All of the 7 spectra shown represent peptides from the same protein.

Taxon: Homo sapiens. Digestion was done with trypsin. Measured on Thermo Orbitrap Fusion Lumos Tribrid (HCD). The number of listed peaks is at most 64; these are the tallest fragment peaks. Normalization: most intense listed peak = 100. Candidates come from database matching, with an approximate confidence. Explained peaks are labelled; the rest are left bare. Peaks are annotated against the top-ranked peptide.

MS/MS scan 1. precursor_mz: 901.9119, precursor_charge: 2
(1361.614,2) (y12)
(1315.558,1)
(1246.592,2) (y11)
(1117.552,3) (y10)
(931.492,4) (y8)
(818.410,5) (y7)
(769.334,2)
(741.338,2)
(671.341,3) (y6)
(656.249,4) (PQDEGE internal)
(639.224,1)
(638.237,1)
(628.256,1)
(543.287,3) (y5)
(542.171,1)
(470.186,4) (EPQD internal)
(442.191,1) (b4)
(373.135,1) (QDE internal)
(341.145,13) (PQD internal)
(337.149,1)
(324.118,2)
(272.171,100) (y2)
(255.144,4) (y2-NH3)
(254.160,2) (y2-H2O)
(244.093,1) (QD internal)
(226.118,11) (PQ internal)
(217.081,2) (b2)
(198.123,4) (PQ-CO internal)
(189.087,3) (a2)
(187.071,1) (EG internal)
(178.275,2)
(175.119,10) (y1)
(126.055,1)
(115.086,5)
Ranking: {"SEPQDEGELFQGVDPR": "high, 99%"}

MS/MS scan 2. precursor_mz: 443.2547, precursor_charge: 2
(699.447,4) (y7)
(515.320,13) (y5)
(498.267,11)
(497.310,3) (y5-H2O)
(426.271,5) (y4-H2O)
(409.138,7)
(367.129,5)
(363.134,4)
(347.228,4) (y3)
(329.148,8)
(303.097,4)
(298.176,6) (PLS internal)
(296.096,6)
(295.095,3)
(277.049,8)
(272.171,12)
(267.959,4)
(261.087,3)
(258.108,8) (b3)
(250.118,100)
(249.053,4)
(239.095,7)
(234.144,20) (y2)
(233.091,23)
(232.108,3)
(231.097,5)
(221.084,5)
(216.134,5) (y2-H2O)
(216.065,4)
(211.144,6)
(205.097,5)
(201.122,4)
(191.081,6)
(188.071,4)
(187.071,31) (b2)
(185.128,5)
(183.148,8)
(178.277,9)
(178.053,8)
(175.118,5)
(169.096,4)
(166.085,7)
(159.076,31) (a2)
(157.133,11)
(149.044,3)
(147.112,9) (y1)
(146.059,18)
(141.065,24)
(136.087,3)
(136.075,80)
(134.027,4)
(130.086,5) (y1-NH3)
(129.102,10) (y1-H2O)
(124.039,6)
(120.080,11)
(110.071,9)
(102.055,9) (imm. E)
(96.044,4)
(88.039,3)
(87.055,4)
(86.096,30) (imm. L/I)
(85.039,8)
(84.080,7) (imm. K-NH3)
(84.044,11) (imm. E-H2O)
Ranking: {"GEALAPLSK": "high, 99%"}

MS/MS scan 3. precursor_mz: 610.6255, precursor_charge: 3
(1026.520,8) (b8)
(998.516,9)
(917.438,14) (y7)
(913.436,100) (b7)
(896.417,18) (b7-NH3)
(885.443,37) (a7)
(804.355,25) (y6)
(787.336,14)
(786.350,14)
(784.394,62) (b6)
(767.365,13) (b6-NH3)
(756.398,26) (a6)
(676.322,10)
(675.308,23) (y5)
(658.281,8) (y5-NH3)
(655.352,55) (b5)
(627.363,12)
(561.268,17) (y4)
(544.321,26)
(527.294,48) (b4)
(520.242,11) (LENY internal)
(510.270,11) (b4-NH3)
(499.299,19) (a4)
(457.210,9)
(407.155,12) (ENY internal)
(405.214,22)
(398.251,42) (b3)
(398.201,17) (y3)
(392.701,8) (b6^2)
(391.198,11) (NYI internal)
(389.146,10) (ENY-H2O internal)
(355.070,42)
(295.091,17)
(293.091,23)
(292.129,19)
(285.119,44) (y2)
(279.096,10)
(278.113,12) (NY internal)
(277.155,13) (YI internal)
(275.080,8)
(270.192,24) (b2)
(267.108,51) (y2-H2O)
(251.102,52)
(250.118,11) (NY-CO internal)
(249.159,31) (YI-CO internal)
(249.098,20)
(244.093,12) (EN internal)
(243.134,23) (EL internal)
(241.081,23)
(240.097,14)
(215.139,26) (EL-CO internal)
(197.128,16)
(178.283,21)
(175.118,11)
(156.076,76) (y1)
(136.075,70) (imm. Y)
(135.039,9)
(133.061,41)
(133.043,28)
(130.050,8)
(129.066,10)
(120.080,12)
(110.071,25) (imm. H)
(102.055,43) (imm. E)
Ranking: {"RLQEQEELENYIEH": "high, 99%"}

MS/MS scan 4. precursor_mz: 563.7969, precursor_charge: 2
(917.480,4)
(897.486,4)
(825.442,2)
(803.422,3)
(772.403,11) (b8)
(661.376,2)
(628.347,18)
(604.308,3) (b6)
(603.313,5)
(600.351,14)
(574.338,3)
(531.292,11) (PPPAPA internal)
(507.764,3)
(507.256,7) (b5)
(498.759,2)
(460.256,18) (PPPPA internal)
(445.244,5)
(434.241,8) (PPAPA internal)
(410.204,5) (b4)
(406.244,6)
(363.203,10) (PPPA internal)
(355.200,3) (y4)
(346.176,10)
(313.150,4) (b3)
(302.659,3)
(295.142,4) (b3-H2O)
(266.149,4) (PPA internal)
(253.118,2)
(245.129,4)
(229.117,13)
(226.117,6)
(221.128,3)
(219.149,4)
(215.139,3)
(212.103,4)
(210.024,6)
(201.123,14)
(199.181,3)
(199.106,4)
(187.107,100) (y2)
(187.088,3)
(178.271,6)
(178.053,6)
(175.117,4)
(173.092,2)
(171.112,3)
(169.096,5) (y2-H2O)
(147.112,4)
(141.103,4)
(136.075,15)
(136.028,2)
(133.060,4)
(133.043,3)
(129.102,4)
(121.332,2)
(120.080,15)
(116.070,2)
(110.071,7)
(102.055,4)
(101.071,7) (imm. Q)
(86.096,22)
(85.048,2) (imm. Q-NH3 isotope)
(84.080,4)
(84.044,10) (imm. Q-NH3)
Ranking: {"SPQPPPPAPAPA": "high, 99%"}

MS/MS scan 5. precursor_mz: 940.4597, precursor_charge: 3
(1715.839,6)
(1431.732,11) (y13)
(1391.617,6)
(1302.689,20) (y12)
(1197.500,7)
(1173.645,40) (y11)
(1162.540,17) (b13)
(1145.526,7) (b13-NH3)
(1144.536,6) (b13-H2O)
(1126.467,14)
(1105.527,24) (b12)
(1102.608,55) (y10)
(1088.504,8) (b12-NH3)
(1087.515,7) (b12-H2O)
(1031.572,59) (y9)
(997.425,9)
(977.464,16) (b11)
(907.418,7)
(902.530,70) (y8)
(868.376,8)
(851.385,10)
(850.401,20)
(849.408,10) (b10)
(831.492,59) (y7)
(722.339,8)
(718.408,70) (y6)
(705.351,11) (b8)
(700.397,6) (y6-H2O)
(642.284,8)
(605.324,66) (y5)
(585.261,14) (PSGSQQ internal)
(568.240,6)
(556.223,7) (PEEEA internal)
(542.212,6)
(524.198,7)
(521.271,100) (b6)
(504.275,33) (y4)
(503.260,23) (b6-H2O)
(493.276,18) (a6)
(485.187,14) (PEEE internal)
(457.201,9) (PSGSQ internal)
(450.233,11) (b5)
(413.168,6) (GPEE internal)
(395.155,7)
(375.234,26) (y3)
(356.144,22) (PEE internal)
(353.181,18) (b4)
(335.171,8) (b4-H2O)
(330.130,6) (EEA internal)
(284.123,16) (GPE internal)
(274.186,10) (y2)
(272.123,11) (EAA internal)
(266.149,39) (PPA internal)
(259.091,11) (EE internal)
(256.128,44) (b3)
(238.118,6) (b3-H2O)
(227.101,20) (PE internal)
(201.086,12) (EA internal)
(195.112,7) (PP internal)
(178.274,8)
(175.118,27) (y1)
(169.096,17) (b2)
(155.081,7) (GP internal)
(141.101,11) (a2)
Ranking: {"PASPPAPSGSQQGPEEEAAEALLTETVR": "high, 99%"}

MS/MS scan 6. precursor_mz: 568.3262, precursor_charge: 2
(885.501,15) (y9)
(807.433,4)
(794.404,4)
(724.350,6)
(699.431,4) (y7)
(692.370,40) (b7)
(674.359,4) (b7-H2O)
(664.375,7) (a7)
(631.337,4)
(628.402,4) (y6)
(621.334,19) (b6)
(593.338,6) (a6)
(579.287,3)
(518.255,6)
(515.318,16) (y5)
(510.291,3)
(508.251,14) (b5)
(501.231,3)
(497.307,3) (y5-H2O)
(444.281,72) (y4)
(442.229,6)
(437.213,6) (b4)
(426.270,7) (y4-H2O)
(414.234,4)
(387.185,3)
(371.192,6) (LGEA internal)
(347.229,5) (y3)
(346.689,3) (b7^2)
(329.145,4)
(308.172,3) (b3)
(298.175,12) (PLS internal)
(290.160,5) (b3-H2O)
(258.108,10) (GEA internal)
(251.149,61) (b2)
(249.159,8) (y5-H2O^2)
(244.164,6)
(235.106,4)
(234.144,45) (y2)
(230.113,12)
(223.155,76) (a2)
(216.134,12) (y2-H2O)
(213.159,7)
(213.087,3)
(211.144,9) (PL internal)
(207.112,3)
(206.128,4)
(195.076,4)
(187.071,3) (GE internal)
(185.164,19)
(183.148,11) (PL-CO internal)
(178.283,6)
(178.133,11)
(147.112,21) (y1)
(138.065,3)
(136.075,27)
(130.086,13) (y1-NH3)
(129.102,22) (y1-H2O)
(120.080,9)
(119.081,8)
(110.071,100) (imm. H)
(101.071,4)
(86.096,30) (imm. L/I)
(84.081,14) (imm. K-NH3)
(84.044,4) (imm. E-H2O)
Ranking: {"HLGEALAPLSK": "high, 99%"}

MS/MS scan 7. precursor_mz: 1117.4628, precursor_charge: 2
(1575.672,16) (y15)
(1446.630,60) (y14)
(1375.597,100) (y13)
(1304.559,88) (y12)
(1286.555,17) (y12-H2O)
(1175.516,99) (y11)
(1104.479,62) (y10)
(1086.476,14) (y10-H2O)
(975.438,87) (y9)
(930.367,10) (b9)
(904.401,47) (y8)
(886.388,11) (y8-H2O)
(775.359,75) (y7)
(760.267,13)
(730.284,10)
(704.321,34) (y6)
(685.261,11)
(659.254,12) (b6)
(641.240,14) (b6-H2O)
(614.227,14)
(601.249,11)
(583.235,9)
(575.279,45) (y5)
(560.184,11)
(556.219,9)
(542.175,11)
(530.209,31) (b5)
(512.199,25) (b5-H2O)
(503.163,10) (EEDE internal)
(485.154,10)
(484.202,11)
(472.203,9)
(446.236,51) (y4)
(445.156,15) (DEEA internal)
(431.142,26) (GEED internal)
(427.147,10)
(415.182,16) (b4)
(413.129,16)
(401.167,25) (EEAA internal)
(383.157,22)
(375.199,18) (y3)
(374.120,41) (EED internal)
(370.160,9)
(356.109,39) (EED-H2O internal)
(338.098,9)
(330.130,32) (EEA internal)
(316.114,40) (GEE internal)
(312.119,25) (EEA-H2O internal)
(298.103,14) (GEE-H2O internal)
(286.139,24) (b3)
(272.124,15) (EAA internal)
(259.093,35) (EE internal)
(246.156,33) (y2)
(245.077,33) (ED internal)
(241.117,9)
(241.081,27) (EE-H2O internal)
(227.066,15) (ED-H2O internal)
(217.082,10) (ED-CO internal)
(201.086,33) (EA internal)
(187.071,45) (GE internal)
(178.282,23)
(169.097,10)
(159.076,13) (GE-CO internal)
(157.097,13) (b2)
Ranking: {"VGEEDEEAAEAEAEAEEAERA": "high, 99%"}

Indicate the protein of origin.
Neurosecretory protein VGF (VGF, O15240).

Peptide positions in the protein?
SEPQDEGELFQGVDPR (65-80), PASPPAPSGSQQGPEEEAAEALLTETVR (93-120), HLGEALAPLSK (257-267), GEALAPLSK (259-267), VGEEDEEAAEAEAEAEEAERA (378-398), SPQPPPPAPAPA (505-516), RLQEQEELENYIEH (596-609).

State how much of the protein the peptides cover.
17% coverage, from 102 of 615 residues.